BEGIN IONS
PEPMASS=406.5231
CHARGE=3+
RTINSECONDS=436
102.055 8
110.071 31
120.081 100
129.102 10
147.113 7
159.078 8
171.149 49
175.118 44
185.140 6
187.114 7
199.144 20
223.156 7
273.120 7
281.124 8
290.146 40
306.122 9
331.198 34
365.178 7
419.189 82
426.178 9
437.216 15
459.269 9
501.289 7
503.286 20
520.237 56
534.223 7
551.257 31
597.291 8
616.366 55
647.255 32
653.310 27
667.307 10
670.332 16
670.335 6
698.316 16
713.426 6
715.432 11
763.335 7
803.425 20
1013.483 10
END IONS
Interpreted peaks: 175.118 y1 +R, 290.146 y2 +D, 419.189 y3 +E, 520.237 y4 +T, 667.307 y5 +F, 437.216 b4, 551.257 b5 +N, 273.120 y2-NH3, 763.335 y6-H2O, 1013.483 y8-H2O, 306.122 b3-H2O, 159.078 a2, 102.055 imm E, 110.071 imm H, 120.081 imm F
Top candidate: GEHINFTEDR
Reliability: secure, 99%
Elemental formula: C51H76N16O19; Error: +0.2 ppm; Cleavages seen: 6 of 9; Neutral mass: 1216.547 Da; Order not shown by the fragments: G1-I4

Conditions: Digestion was done with trypsin.